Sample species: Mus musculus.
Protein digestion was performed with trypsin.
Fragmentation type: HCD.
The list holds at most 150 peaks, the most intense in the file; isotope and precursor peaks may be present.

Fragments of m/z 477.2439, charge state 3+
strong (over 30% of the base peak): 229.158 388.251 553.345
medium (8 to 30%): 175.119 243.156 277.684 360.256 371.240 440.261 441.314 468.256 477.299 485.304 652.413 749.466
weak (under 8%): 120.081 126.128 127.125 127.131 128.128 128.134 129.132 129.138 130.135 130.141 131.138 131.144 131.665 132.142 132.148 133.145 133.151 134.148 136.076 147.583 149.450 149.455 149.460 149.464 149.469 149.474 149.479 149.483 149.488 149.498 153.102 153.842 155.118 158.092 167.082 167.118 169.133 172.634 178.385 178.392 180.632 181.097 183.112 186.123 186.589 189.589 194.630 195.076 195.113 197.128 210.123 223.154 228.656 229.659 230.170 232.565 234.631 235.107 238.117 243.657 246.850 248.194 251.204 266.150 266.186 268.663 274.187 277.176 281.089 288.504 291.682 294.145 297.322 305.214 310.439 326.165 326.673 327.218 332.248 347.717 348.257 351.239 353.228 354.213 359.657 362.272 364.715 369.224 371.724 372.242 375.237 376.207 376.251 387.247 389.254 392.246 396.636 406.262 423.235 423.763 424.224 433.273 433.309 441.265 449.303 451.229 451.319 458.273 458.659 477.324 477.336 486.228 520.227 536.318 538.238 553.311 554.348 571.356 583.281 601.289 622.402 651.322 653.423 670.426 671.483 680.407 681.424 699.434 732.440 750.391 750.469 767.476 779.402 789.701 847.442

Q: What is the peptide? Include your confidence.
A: (tmtpro)-T(ph)PPVLS(ph)PVR
How sure: very strong, 99%

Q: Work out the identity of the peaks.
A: tag reporter at 126.128; tag reporter at 127.125; tag reporter at 127.131; tag reporter at 128.128; tag reporter at 128.134; tag reporter at 129.132; tag reporter at 129.138; tag reporter at 130.135; tag reporter at 130.141; tag reporter at 131.138; tag reporter at 131.144; tag reporter at 132.142; tag reporter at 132.148; tag reporter at 133.145; tag reporter at 133.151; tag reporter at 134.148; y1-NH3 at 158.092; y1 at 175.119; y3 2+ at 186.123; y2 at 274.187; y5-H3PO4 2+ at 277.176; cleaved tag at 305.214; y5 2+ at 326.165; y3-H2O at 353.228; y3-NH3 at 354.213; y3 at 371.240; y3 iso1 at 372.242; y7-H3PO4 2+ at 375.237; y8-H3PO4 2+ at 423.763; y7 2+ at 424.224; y4-H3PO4 at 440.261; y4-H3PO4 iso1 at 441.265; b2-H3PO4 at 485.304; b1 at 486.228; y4-H2O at 520.227; y4 at 538.238; y5-H3PO4 at 553.345; y5-H3PO4 iso1 at 554.348; b2 at 583.281; y5 at 651.322; y6-H3PO4 at 652.413; y6-H3PO4 iso1 at 653.423; b4-H3PO4 at 681.424; y7-H3PO4 at 749.466; y6 at 750.391; y7-H3PO4 iso1 at 750.469; b4 at 779.402; y7 at 847.442

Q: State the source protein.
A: Transcription initiation factor TFIID subunit 3 (Taf3, Q5HZG4), residues 224 to 232.

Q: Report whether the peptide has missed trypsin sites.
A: No.